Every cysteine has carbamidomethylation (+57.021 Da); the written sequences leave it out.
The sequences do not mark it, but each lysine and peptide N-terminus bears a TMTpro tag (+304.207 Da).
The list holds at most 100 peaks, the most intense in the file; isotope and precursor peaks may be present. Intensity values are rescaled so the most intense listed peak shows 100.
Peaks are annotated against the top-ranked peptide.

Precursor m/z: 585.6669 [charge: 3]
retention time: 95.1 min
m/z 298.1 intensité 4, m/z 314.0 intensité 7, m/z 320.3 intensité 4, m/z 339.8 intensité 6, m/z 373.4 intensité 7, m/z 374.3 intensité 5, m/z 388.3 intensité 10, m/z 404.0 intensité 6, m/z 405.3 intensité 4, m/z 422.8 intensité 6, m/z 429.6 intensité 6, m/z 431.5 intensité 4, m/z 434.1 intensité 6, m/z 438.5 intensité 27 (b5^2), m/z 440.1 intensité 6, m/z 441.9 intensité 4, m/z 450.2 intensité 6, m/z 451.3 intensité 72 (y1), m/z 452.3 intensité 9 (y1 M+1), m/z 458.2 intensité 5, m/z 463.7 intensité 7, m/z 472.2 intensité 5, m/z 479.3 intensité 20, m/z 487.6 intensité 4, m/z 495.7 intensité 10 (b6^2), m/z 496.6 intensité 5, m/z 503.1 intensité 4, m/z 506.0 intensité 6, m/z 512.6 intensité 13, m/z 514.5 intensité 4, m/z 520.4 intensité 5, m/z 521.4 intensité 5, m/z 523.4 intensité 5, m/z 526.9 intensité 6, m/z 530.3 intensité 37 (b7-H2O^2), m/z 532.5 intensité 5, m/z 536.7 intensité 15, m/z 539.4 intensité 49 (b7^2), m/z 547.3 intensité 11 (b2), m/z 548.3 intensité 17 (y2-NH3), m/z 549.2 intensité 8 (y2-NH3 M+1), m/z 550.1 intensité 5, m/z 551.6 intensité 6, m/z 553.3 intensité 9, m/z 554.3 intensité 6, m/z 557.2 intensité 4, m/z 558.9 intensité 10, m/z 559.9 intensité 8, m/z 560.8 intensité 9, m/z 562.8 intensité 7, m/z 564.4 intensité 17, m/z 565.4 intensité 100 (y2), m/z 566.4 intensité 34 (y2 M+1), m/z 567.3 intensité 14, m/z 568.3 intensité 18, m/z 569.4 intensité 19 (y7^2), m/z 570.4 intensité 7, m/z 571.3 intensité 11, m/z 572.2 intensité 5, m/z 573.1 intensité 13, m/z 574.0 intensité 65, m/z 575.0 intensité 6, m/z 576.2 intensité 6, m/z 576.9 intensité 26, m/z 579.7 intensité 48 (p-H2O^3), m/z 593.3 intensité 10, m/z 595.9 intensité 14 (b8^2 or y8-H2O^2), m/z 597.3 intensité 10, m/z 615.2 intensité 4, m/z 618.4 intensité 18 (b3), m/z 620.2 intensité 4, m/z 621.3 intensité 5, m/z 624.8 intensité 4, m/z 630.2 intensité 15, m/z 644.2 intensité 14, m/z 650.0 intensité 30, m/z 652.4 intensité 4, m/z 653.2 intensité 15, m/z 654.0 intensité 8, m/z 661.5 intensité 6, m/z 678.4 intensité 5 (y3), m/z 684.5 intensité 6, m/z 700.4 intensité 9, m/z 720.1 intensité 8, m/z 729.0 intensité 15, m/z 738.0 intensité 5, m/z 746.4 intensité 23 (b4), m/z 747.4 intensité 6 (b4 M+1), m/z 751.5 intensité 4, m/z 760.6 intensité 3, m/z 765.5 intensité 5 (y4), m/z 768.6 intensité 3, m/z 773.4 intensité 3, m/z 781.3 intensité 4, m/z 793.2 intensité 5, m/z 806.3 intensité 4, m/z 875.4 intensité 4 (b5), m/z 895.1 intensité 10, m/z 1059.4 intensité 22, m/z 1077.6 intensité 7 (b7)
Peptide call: ELAQEDSLNK 99%
Modifications: only the fixed ones; Theoretical neutral mass: 1753.9707 Da; Precursor error: +4.6 ppm; Species: Homo sapiens; Precursor neutral mass: 1753.979 Da

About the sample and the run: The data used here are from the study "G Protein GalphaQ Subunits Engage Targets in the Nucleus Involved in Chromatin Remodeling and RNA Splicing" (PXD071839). This sample is of Homo sapiens origin. Conditions of this sample: strain: HEK293A; material: cells; extract: streptavidin pulldown of biotinylated proteins; multiplexed conditions: Galphaq(Q209L)-TurboID, Galphaq(wild type)-TurboID, TurboID-CaaX control. Digest: trypsin. Data were collected with CID fragmentation on Orbitrap Fusion. Fragment masses are of low resolution, good to about 0.5 m/z.